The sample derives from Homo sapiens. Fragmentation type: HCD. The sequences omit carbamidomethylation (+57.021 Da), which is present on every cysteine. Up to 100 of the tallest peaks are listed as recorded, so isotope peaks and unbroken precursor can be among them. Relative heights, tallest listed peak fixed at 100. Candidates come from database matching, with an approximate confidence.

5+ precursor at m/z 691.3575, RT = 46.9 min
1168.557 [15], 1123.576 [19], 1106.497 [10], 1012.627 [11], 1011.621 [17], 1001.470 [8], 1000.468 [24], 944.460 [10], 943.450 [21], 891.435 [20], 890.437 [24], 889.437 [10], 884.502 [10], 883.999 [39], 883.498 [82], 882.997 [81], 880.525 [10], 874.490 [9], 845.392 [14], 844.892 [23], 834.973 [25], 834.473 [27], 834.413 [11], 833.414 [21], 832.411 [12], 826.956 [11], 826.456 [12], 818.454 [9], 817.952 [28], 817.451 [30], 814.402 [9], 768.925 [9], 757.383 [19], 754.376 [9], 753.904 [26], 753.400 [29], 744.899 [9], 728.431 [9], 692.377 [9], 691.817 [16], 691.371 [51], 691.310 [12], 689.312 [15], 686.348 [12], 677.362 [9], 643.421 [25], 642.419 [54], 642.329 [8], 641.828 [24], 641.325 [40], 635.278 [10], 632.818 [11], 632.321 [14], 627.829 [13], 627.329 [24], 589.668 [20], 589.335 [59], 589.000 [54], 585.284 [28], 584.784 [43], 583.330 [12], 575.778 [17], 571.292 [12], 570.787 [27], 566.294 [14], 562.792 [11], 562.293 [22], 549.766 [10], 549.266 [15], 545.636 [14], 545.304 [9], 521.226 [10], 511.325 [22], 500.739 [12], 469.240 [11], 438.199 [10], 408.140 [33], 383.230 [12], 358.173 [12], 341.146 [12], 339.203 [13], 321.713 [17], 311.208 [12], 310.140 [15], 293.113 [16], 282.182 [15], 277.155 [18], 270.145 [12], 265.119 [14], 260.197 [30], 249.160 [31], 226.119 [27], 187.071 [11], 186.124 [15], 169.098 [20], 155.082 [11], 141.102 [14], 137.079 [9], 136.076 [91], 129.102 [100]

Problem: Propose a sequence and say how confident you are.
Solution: KNDKEAAGEGPALYEDPPDQKTSPSGKPATLKI
Est. probability: 99%

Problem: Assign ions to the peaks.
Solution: 136.076 imm. Y; 883.498 y17(2+) 13C; 882.997 y17(2+); 589.335 y17(3+) 13C; 589.000 y17(3+); 642.419 y6; 584.784 b12(2+); 641.325 b13(2+); 883.999 y17(2+) 13C2; 408.140 int. YED; 249.160 int. LY-CO; 260.197 y2; 585.284 b12(2+) 13C; 226.119 b2-NH3; 834.473 y16(2+); 643.421 y6 13C; 834.973 y16(2+) 13C; 1000.468 b10; 641.828 b13(2+) 13C; 844.892 b16(2+); 511.325 int. PATLK; 943.450 b9; 589.668 y17(3+) 13C2; 169.098 int. PA; 757.383 b7; 277.155 int. LY; 321.713 y6(2+); 1011.621 y10; 575.778 b12-H2O(2+); 293.113 int. YE; 186.124 int. GK; 549.266 b11(2+); 310.140 int. DPP; 689.312 int. PALYED; 282.182 int. PAL; 1168.557 b12; 566.294 int. PPDQK; 265.119 int. YE-CO; 632.321 b13-H2O(2+); 141.102 int. PA-CO; 845.392 b16(2+) 13C; 339.203 int. GPAL; 358.173 b3; 341.146 b3-NH3; 270.145 int. PAT; 383.230 int. PATL; 500.739 b10(2+); 686.348 b6; 187.071 int. GE; 155.082 int. GP; 469.240 b4-NH3; 632.818 b13-H2O(2+) 13C; 1012.627 y10 13C; 521.226 int. LYED; 944.460 b9 13C; 884.502 y17(2+) 13C3; 549.766 b11(2+) 13C; 438.199 int. PPDQ; 137.079 imm. Y 13C; 728.431 y14(2+); 874.490 y17-NH3(2+); 814.402 b8; 1001.470 b10 13C; 642.329 b13(2+) 13C2

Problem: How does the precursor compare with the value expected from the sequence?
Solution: Since the calculated m/z is 691.3567, the error works out to +1.2 ppm.

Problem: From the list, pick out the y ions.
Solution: y2, y6, y10, y14, y16 and y17.

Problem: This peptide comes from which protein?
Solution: DNA repair nuclease/redox regulator APEX1 (APEX1, P27695), residues 32 to 64.

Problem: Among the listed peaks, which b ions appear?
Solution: b3, b6, b7, b8, b9, b10, b11, b12, b13 and b16.